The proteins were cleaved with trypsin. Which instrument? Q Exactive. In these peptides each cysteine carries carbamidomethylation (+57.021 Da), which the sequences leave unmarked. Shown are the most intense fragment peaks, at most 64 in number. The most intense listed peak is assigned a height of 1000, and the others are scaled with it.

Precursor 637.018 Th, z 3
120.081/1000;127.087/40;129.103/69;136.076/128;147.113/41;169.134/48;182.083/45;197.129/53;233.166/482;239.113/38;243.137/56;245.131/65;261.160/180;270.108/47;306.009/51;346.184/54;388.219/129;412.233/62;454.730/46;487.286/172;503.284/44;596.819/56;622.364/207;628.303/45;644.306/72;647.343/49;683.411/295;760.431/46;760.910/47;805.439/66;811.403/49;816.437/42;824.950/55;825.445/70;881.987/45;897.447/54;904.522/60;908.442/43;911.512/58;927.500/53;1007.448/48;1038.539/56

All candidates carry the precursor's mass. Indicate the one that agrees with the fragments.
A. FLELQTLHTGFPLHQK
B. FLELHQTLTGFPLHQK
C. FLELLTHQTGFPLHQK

(C)
Matches among the b and y ions: 8 for A, 8 for B and 10 for C.

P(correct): 99%
Peaks accounted for: 120.081 (immonium F) | 129.103 (y1-H2O) | 147.113 (y1) | 233.166 (a2) | 239.113 (int(TH)) | 243.137 (int(LE)) | 245.131 (int(FP)) | 261.160 (b2) | 412.233 (y3) | 503.284 (b4) | 596.819 (y10++) | 622.364 (y5) | 647.343 (y11++) | 760.431 (y13++) | 816.437 (y14-NH3++) | 824.950 (y14++) | 825.445 (y14++ isotope) | 881.987 (b15++) | 927.500 (y8) | 1038.539 (y9-NH3)